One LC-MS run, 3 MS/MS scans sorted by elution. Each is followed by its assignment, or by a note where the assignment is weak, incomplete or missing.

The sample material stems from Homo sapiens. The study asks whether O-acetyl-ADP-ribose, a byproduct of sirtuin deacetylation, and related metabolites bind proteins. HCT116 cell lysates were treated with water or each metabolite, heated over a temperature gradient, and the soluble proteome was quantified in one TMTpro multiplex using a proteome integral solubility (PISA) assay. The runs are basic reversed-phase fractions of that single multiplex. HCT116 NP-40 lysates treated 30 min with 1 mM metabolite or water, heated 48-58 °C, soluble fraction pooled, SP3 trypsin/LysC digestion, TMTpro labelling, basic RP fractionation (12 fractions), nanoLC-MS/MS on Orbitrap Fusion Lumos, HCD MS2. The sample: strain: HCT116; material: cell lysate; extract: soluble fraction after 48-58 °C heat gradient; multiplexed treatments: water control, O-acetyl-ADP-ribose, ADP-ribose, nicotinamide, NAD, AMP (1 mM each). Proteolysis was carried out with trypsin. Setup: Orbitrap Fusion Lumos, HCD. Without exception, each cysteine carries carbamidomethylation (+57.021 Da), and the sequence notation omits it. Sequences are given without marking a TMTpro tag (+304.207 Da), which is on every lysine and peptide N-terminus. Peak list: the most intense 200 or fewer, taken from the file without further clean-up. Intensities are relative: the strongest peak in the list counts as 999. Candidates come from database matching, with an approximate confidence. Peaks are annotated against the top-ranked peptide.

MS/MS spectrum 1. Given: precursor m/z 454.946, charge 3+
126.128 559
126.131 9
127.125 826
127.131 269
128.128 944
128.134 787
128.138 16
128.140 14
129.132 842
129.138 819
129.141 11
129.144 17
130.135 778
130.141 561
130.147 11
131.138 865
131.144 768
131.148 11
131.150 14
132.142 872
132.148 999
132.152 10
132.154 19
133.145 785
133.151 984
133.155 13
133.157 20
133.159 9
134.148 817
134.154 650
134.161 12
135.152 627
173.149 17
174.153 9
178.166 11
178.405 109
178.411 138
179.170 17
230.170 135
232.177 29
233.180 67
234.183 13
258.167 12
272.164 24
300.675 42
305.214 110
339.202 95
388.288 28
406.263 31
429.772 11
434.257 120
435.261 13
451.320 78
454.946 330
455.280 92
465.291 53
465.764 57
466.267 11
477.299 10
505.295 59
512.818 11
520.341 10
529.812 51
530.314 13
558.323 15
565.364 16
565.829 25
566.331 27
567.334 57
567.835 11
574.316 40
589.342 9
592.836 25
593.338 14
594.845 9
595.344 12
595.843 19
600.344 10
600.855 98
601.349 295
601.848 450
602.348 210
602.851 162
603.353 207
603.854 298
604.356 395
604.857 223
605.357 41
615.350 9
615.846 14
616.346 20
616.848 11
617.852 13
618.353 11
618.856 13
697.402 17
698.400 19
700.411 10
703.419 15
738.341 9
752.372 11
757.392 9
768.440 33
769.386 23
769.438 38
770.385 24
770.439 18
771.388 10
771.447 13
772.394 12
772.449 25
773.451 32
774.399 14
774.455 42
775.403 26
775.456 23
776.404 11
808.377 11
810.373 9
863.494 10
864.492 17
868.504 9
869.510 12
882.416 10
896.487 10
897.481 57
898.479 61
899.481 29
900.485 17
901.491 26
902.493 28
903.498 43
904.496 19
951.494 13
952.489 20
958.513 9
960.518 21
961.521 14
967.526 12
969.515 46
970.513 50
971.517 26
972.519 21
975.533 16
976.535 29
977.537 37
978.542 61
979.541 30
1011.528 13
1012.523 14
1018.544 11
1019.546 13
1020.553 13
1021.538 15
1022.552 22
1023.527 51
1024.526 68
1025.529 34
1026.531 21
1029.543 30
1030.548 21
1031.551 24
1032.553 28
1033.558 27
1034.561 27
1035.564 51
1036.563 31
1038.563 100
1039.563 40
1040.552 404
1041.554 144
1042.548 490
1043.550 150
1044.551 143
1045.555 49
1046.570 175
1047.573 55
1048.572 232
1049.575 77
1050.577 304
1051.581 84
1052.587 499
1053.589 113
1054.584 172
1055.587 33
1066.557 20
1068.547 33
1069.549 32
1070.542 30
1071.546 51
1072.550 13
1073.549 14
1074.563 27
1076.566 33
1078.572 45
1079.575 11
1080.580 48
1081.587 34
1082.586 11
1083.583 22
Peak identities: none made
Rank 1: not identified

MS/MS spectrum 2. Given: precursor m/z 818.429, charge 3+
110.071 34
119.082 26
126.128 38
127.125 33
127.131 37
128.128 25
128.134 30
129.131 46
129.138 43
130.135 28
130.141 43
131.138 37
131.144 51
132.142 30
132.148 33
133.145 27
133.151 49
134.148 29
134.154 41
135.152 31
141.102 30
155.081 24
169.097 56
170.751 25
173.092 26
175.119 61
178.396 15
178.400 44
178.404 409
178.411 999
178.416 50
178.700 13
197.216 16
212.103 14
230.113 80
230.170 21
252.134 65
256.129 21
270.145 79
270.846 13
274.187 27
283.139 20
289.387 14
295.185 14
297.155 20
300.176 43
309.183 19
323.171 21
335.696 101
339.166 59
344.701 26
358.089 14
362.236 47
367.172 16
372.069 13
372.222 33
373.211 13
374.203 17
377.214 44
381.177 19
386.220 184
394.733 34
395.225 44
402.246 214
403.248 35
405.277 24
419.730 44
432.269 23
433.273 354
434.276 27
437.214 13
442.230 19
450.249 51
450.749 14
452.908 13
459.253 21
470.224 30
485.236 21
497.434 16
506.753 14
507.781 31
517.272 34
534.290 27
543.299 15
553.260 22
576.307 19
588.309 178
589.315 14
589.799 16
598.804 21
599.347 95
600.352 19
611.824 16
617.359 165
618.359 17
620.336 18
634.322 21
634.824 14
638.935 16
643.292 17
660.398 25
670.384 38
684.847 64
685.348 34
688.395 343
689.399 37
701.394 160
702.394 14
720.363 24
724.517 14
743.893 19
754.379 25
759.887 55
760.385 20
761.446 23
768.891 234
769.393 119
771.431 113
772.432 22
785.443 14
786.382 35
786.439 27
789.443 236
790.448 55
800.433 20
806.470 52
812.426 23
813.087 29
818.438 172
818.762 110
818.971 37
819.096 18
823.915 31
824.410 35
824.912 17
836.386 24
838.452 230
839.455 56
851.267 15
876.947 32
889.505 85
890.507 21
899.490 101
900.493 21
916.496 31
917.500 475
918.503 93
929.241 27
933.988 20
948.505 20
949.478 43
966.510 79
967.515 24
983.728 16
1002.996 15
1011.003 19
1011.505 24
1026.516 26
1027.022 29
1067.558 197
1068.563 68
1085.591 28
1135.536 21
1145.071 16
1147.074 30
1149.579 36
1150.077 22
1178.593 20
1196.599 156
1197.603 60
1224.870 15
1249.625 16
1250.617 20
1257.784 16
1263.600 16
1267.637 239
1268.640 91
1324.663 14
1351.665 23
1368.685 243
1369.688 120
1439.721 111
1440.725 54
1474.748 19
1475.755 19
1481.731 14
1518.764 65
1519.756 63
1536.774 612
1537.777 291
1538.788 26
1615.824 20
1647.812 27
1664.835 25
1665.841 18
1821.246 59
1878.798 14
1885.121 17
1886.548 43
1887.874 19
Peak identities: none made
Rank 1: not identified

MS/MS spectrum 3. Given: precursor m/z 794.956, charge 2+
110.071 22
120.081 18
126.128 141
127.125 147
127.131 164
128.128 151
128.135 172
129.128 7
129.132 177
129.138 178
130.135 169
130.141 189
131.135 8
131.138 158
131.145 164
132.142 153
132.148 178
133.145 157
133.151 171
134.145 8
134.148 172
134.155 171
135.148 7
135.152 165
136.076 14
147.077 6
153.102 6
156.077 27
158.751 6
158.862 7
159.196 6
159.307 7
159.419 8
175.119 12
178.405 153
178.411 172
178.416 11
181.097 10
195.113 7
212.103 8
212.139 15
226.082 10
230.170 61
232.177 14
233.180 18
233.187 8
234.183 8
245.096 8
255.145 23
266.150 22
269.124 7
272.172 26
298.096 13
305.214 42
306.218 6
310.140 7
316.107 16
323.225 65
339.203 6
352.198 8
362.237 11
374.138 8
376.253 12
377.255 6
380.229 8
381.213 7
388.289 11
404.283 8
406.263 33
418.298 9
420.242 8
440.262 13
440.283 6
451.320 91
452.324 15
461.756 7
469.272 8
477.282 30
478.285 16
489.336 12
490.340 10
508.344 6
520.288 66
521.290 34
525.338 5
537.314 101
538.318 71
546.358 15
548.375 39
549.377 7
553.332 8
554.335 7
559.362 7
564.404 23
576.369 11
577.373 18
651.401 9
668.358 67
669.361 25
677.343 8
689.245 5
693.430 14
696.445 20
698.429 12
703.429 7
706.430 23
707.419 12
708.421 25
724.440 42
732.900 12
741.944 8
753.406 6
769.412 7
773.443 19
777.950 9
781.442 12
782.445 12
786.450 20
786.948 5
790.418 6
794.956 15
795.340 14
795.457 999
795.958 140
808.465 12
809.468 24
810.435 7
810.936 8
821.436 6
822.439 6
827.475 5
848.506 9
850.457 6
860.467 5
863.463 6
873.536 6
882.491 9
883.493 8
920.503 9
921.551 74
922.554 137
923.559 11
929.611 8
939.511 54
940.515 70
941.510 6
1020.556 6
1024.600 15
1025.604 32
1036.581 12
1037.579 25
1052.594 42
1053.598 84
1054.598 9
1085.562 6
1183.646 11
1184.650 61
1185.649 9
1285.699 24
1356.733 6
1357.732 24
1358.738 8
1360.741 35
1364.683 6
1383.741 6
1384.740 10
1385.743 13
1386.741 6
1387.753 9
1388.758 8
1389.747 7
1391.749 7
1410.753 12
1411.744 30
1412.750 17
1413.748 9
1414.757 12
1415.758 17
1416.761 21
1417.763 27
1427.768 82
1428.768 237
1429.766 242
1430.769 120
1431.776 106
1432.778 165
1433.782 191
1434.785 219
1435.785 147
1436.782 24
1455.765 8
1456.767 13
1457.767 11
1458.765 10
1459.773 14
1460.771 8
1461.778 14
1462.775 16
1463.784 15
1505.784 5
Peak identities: none made
Rank 1: unidentified